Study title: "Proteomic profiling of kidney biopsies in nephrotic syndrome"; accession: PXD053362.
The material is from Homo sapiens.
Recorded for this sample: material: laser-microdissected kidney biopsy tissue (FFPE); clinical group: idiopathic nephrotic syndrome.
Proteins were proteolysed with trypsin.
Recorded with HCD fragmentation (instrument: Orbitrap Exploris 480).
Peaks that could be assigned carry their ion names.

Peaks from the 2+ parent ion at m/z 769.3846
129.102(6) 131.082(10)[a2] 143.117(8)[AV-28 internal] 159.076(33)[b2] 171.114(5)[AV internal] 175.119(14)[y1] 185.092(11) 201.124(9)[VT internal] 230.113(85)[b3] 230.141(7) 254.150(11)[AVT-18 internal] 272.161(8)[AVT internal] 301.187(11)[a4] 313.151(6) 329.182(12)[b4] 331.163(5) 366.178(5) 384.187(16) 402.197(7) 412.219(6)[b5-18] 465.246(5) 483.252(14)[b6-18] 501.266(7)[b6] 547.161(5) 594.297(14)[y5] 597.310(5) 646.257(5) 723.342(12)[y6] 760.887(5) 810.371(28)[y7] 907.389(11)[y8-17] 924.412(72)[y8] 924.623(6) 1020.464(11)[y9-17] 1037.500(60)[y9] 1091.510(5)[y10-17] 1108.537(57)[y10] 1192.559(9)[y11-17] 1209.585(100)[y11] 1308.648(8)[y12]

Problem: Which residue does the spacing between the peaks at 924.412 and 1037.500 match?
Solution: The gap equals 113.088 and corresponds to leucine or isoleucine (L/I), which has a residue mass of 113.084.

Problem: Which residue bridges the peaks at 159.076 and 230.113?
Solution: For a gap of 71.037, the match is alanine (A), with residue mass 71.037.

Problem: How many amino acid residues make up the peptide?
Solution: Number of residues: 15.

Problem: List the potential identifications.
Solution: SAAVTALNSESNFAR
How sure: very high
Runners-up: nothing close